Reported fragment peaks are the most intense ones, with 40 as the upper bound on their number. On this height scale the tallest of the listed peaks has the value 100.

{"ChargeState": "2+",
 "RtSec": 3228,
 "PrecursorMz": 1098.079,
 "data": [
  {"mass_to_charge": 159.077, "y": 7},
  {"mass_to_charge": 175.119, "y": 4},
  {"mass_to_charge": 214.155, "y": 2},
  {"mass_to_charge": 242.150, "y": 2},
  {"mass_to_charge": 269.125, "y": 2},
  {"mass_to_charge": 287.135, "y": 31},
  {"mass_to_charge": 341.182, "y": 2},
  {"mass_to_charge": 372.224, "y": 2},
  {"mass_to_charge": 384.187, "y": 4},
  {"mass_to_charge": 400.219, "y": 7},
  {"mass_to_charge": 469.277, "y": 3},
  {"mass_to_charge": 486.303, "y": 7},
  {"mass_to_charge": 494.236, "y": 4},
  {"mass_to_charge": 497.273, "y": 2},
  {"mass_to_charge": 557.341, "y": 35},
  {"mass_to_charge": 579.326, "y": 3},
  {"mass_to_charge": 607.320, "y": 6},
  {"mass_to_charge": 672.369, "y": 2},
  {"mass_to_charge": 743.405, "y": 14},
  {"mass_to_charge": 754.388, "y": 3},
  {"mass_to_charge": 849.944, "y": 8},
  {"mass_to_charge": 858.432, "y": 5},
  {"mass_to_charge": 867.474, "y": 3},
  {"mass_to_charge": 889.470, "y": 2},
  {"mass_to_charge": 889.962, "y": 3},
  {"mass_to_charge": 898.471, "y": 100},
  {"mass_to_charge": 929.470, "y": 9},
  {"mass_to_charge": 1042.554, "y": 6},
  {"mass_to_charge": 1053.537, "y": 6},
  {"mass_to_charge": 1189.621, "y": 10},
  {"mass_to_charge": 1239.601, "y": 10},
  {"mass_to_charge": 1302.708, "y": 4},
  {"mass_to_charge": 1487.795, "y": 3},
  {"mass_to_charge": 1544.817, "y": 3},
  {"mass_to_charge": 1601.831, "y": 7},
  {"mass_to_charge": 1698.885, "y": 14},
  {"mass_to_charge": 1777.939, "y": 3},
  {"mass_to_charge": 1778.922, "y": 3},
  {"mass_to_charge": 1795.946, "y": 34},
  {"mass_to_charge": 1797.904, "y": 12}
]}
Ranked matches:
#1 SAQLPPGGGQIFIADADAPTLR	0.99
Protein: Lipoprotein (FRAAL6527, Q0RBN4) | Location: 142-163 | Neutral mass: 2194.143 Da | Order taken from the database: S1-A2, G9-Q10, P19-L21
Marked peaks:
mz,ion
159.08,b2
175.12,y1
214.16,internal QL-CO
242.15,internal QL
269.13,b3-H2O
287.14,b3
372.22,y3-NH3
400.22,b4
469.28,y4-NH3
486.30,y4
494.24,internal PPGGGQ
497.27,b5
557.34,y5
672.37,y6
743.41,y7
849.94,y17++
858.43,y8
889.47,y18-H2O++
889.96,y18-NH3++
898.47,y18++
929.47,y9
1042.55,y10
1189.62,y11
1302.71,y12
1487.80,y14
1544.82,y15
1601.83,y16
1698.89,y17
1777.94,y18-H2O
1778.92,y18-NH3
1795.95,y18

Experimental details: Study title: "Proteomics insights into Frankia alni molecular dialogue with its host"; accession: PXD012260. The specimen is from Frankia alni ACN14a. Proteins briefly run into SDS-PAGE, excised as a single band, trypsin-digested; peptides analysed by nanoLC-MS/MS on a Q Exactive HF. The sample: strain: ACN14a. Peptides were produced with trypsin as the protease.